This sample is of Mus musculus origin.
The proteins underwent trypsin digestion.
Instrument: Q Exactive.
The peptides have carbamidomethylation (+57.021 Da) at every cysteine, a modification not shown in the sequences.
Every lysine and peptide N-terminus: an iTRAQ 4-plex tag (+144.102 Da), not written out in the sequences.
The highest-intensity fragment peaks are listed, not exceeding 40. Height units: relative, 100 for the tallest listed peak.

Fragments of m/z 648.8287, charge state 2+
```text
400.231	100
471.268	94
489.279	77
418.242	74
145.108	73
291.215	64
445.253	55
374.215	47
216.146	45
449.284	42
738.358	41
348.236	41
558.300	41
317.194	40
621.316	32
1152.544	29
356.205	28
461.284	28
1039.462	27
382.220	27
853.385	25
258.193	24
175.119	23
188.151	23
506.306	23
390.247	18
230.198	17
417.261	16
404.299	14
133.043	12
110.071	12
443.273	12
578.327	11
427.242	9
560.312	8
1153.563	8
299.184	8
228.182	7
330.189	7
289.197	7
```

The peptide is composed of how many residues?
It contains 8 residues.

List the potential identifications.
LWDCETGK, very high, 99%

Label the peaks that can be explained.
ion	m/z
C(cam) immonium	133.043
cleaved tag	145.108
a1	230.198
b1	258.193
y1	291.215
y2	348.236
y3	449.284
y4-H2O	560.312
y4	578.327
y5	738.358
y6	853.385
y7	1039.462

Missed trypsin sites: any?
No.

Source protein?
Eukaryotic translation initiation factor 3 subunit I (Eif3i, Q9QZD9), residues 78 to 85.